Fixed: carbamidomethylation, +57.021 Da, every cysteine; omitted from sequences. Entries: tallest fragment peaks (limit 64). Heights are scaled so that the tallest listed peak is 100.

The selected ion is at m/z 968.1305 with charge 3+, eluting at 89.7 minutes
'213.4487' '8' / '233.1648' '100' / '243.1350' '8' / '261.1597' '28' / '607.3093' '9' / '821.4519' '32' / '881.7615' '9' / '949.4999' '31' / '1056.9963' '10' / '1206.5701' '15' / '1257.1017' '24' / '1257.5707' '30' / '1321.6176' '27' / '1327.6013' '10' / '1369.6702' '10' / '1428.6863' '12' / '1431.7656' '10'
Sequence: FIETGEITNSVNFPNMHQTLTAPYR with a sodium ion in place of a proton (+21.982 Da); the site is not settled 0.40
Measured neutral mass: 2901.370 Da
Interpreted peaks:
'213.4487' '8' unknown / '233.1648' '100' a2 / '243.1350' '8' int IE / '261.1597' '28' b2 / '607.3093' '9' y5 / '821.4519' '32' y7 / '881.7615' '9' unknown / '949.4999' '31' y8 / '1056.9963' '10' unknown / '1206.5701' '15' y21++ / '1257.1017' '24' y22++ / '1257.5707' '30' unknown / '1321.6176' '27' y23++ / '1327.6013' '10' b12 / '1369.6702' '10' y24-NH3++ / '1428.6863' '12' y12 / '1431.7656' '10' unknown

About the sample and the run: Taxonomy: Streptococcus mutans serotype C. The sample: material: cytoplasmic membrane; medium: Terleckyj defined medium; genotype: srtA deletion. Proteins were proteolysed with trypsin. Data were collected on Q Exactive HF.